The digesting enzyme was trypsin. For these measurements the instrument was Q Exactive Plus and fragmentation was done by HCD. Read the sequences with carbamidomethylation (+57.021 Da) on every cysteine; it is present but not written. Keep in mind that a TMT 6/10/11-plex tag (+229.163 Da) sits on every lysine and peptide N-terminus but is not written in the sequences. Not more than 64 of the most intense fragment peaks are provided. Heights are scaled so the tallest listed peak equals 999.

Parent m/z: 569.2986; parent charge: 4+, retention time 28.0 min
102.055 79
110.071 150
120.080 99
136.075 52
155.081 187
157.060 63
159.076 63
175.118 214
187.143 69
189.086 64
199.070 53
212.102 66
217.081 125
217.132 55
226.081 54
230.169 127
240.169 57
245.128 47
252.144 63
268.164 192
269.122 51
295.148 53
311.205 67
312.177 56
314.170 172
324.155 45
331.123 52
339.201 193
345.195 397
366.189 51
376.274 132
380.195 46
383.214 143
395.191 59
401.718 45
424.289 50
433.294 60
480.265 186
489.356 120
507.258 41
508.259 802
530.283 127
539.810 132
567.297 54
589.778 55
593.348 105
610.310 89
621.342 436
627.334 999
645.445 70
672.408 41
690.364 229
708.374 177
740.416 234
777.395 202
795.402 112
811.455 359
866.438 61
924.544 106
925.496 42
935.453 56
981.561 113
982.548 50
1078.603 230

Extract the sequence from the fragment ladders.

The precursor m/z of 569.2986 at charge 4+ translates to a neutral mass of 2273.165 Da.

In the y series, reading runs from the C-terminus and begins at water plus a proton (19.018):
y1 175.118: +156.100 = R
y2 312.177: +137.059 = H
y3 383.214: +71.037 = A
y4 530.283: +147.069 = F
y5 627.334: +97.051 = P
y6 740.416: +113.082 = L/I
y7 811.455: +71.039 = A
y8 924.544: +113.089 = L/I
y9 981.561: +57.017 = G
y10 1078.603: +97.042 = P
From the last y ion up to MH+: 1195.57 = an open gap

The b ladder begins at 1.007 (a proton) and is read from the N-terminus:
b1 345.195: +344.188 = D with the terminal +229.16
b2 508.259: +163.064 = Y
b3 621.342: +113.083 = L/I
b4 708.374: +87.032 = S
b5 795.402: +87.028 = S
b6 866.438: +71.036 = A

Across the two ladders, b 866.438 to the complement of y 1078.603: 330.14 = an open gap

Together the steps give DYLSSA[gap 330.14]PGLALPFAHR, with each open stretch written as its mass. L stands for leucine or isoleucine, which have the same mass.

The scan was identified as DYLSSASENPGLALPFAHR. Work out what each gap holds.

- SEN: calculated 330.118, observed 330.14
Calculated mass 2273.164 Da; observed 2273.165 Da.

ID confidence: 0.99
Peak annotations:
| m/z | ion |
|---|---|
| 627.33 | y5 |
| 508.26 | b2 |
| 621.34 | b3 |
| 345.20 | b1 |
| 811.46 | y7 |
| 740.42 | y6 |
| 1078.60 | y10 |
| 690.36 | b4-18 |
| 175.12 | y1 |
| 777.40 | b5-18 |
| 339.20 | internal-PGLA |
| 268.16 | internal-PGL |
| 155.08 | internal-PG |
| 480.27 | a2 |
| 708.37 | b4 |
| 314.17 | y5^2 |
| 110.07 | Imm-H |
| 383.21 | y3 |
| 539.81 | y10^2 |
| 230.17 | intact tag |
| 530.28 | y4 |
| 217.08 | internal-SE |
| 981.56 | y9 |
| 795.40 | b5 |
| 924.54 | y8 |
| 593.35 | a3 |
| 120.08 | Imm-F |
| 610.31 | y5-17 |
| 102.06 | Imm-E |
| 212.10 | internal-NP |
| 189.09 | internal-SE-28 |
| 159.08 | internal-SA |
| 866.44 | b6 |
| 312.18 | y2 |
| 217.13 | internal-PF-28 |
| 199.07 | internal-SE-18 |
| 295.15 | y2-17 |
| 331.12 | internal-SEN |
| 136.08 | Imm-Y |
| 366.19 | y3-17 |
| 269.12 | internal-NPG |
| 245.13 | internal-PF |